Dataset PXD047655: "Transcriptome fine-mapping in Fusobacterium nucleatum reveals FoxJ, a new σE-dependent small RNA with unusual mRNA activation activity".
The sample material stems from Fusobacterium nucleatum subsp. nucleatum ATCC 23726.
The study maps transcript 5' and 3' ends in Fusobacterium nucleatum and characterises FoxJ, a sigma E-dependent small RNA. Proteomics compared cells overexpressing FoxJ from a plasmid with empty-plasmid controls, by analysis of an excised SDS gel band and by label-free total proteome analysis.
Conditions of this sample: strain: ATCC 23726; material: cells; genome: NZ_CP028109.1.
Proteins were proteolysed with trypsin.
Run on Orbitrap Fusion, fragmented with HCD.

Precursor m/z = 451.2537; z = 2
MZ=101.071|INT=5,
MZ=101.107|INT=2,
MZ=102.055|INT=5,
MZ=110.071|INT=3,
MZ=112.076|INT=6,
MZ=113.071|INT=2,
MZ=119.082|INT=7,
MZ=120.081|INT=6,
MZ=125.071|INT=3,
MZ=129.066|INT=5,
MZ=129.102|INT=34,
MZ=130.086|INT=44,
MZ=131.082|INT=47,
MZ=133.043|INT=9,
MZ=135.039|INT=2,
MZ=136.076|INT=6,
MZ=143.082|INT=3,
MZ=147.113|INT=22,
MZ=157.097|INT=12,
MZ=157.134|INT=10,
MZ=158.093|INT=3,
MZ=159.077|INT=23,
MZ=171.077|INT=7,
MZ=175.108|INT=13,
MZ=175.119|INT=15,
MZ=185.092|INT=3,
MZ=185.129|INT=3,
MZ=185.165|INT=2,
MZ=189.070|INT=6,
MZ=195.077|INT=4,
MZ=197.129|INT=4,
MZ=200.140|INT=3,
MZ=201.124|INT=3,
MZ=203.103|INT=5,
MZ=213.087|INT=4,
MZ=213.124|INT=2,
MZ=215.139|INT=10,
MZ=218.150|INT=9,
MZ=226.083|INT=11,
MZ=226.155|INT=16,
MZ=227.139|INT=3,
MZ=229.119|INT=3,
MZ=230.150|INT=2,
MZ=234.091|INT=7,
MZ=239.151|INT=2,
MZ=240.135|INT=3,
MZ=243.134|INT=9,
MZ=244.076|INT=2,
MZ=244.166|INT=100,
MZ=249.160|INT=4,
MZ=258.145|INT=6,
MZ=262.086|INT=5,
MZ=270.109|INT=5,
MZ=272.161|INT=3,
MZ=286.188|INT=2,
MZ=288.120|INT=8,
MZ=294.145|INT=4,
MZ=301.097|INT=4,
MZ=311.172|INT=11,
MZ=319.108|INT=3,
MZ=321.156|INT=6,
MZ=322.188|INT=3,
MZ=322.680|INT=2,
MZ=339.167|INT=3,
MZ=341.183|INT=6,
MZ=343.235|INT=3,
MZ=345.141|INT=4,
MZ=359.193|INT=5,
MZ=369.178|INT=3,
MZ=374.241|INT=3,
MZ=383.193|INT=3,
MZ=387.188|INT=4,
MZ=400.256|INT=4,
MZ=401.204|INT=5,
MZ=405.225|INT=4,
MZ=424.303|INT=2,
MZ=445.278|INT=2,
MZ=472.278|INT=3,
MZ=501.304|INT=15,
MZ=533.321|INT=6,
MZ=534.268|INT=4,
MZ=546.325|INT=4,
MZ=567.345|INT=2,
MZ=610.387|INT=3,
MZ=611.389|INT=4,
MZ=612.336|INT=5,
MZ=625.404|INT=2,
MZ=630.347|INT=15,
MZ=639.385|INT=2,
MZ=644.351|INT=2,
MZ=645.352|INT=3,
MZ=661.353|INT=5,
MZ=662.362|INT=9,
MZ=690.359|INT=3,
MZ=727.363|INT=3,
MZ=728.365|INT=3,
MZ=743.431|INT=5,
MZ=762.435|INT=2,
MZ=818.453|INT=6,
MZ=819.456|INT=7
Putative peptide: SAIETGVPK
Confidence: very high
Mods: none; Molecular formula: C39H68N10O14; Mass error: +1.3 ppm; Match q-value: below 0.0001; Neutral mass: 900.493 Da; Residues the ladder does not order: S1-A2
Fragment ions:
- 101.107: immonium K
- 102.055: immonium E
- 129.102: y1-H2O
- 130.086: y1-NH3
- 131.082: a2
- 147.113: y1
- 157.097: internal-GV
- 157.134: internal-AI-CO
- 159.077: b2
- 185.129: internal-AI
- 197.129: internal-VP
- 215.139: internal-IE-CO
- 226.155: y2-H2O
- 227.139: y2-NH3
- 240.135: internal-TGV-H2O
- 243.134: internal-IE
- 244.166: y2
- 258.145: internal-TGV
- 270.109: internal-ETG-H2O
- 272.161: b3
- 288.120: internal-ETG
- 343.235: y3
- 383.193: b4-H2O
- 387.188: internal-ETGV
- 400.256: y4
- 401.204: b4
- 501.304: y5
- 612.336: y6-H2O
- 630.347: y6
- 743.431: y7